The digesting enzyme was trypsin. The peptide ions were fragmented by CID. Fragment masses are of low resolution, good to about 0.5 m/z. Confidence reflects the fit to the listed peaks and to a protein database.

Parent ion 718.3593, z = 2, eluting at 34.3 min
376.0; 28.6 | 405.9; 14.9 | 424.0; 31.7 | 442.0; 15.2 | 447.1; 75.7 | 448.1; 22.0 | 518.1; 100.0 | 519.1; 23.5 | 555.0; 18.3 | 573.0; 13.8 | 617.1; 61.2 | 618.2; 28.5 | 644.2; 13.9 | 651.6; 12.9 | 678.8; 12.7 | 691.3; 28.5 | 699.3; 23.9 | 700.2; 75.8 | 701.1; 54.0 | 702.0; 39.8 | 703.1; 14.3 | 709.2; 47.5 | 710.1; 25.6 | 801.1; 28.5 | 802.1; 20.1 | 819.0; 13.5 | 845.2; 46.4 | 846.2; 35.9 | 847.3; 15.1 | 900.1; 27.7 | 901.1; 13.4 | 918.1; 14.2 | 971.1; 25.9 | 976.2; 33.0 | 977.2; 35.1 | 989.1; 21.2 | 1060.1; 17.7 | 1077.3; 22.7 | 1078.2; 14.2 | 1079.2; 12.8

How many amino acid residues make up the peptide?
Residues: 14.

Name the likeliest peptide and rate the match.
1. EAGTTMEVVAAQTK 99%

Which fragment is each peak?
  376.0 y3
  447.1 y4
  518.1 y5
  617.1 y6
  845.2 y8
  976.2 y9
  1077.3 y10
  819.0 b8
  918.1 b9
  989.1 b10
  699.3 y7-NH3
  442.0 b5-H2O
  573.0 b6-H2O
  801.1 b8-H2O
  900.1 b9-H2O
  971.1 b10-H2O
  709.2 precursor-H2O++
  448.1 y4 13C
  519.1 y5 13C
  618.2 y6 13C
  901.1 b9-H2O 13C
  1078.2 y10 13C

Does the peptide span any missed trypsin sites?
No missed sites.